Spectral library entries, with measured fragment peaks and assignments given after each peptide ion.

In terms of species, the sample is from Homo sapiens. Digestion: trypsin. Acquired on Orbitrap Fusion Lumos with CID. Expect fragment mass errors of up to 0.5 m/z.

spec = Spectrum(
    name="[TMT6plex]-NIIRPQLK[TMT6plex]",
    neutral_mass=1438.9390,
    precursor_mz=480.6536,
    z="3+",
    peaks={
    226.07: 41,
    230.19: 85,
    319.75: 30,
    325.30: 72,
    344.23: (54, "b1"),
    349.13: 64,
    349.79: 38,
    357.78: (111, "y4++"),
    363.81: (211, "b4++"),
    369.46: 31,
    376.30: (307, "y1"),
    377.22: (23, "y1 M+1"),
    396.22: 51,
    404.78: 50,
    416.43: 230,
    418.67: 27,
    427.34: 42,
    429.34: (33, "a2"),
    430.84: 29,
    457.38: (205, "b2"),
    459.46: 46,
    461.01: 61,
    462.49: 29,
    466.53: 37,
    467.54: 47,
    468.79: 32,
    474.88: (117, "parent-H2O+++"),
    487.39: 60,
    489.36: (206, "y2"),
    490.42: (21, "y2 M+1"),
    492.48: (58, "y6++"),
    519.00: 53,
    522.40: 38,
    532.91: (142, "b7++"),
    541.99: 137,
    548.91: (90, "y7++"),
    554.76: 254,
    570.42: (89, "b3"),
    571.43: (29, "b3 M+1"),
    587.43: 26,
    597.39: 23,
    600.45: (28, "y3-NH3"),
    605.38: 42,
    606.06: 194,
    617.50: (26, "y3"),
    633.16: 66,
    634.53: 51,
    641.74: 999,
    642.76: 573,
    643.47: 501,
    649.37: 34,
    655.64: 28,
    656.66: 25,
    657.63: 22,
    679.48: 23,
    684.47: 31,
    709.48: (144, "b4-NH3"),
    714.53: (275, "y4"),
    715.51: (31, "y4 M+1"),
    726.52: (22, "b4"),
    737.48: 37,
    738.47: 24,
    791.35: 51,
    951.49: 29
}
)
Conf.: 99%

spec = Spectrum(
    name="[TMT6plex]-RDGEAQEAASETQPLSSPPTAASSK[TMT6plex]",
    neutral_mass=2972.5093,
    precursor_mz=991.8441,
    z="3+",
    peaks={
    376.29: (73, "y1"),
    463.33: (124, "y2"),
    494.51: (872, "y8++"),
    501.30: (127, "b2"),
    508.51: (87, "b7++"),
    550.39: (298, "y3"),
    551.42: (91, "y3 M+1"),
    621.46: (307, "y4"),
    622.48: (104, "y4 M+1"),
    686.67: (414, "y12++"),
    687.61: 246,
    692.50: (204, "y5"),
    729.00: (71, "b12-H2O++"),
    737.84: (105, "b12++"),
    746.65: 137,
    780.17: 116,
    788.17: 211,
    793.30: 640,
    794.45: 152,
    801.86: (628, "b13++"),
    802.49: 999,
    829.48: 70,
    850.69: (245, "b14++"),
    890.57: (504, "y7"),
    891.49: (173, "y7 M+1"),
    892.79: 110,
    893.45: 68,
    906.96: (308, "b15++"),
    907.57: 527,
    937.02: 78,
    941.75: (477, "b16-H2O++"),
    950.47: (172, "b16++"),
    951.11: 454,
    963.09: 69,
    969.61: (334, "y8-H2O"),
    970.62: 175,
    971.61: 114,
    975.85: 84,
    976.56: 261,
    980.26: (116, "y18++"),
    1042.99: (78, "b18++"),
    1074.72: (432, "y9"),
    1075.69: (302, "y9 M+1"),
    1086.65: (77, "b8"),
    1157.69: (101, "b9"),
    1158.61: 96,
    1161.67: (373, "y10"),
    1162.68: (238, "y10 M+1"),
    1177.38: (189, "b21++"),
    1213.02: (126, "b22++"),
    1275.68: 74,
    1371.82: (675, "y12"),
    1372.88: (590, "y12 M+1"),
    1373.76: 129,
    1374.64: 69,
    1408.96: 114,
    1409.94: 86,
    1475.73: 72,
    1602.79: (363, "b13"),
    1603.77: (385, "b13 M+1"),
    1813.87: 70,
    1969.88: 111,
    1987.02: (159, "b17"),
    1987.99: 257
}
)
Conf.: 99%

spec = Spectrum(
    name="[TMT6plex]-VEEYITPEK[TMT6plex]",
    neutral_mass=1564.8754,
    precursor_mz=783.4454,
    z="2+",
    peaks={
    230.18: 95,
    301.27: (59, "a1"),
    329.26: (125, "b1"),
    376.33: (328, "y1"),
    430.34: (50, "a2"),
    447.47: 29,
    458.30: (229, "b2"),
    496.99: 32,
    505.34: (55, "y2"),
    513.43: 29,
    559.31: (69, "a3"),
    587.37: (452, "b3"),
    588.52: (29, "b3 M+1"),
    601.69: 53,
    602.39: (999, "y3"),
    659.43: 101,
    685.48: (34, "y4-H2O"),
    699.50: 24,
    703.45: (672, "y4"),
    704.31: (53, "y4 M+1"),
    705.11: 28,
    722.34: (73, "a4"),
    739.42: 26,
    749.64: 47,
    750.44: (523, "b4"),
    751.43: (140, "b4 M+1"),
    752.84: 57,
    756.42: 31,
    760.49: 39,
    761.47: 283,
    762.27: 112,
    765.48: 107,
    766.53: 25,
    772.44: 27,
    774.49: (231, "parent-H2O++"),
    816.51: (300, "y5"),
    817.47: (31, "y5 M+1"),
    835.48: (60, "a5"),
    862.61: 36,
    863.52: (613, "b5"),
    920.51: 175,
    936.54: (54, "a6"),
    946.53: (127, "b6-H2O"),
    964.56: (714, "b6"),
    979.60: (385, "y6"),
    1070.50: 36,
    1071.49: 37,
    1072.44: 38,
    1090.55: (37, "y7-H2O"),
    1108.61: (230, "y7"),
    1190.59: (246, "b8"),
    1191.51: (26, "b8 M+1"),
    1208.57: 56,
    1219.65: (43, "y8-H2O"),
    1237.64: (315, "y8"),
    1238.54: (29, "y8 M+1"),
    1336.68: 128,
    1390.73: 47,
    1393.78: 42,
    1407.76: 235,
    1408.74: 202,
    1409.76: 99,
    1410.79: 184,
    1411.76: 163
}
)
Conf.: 99%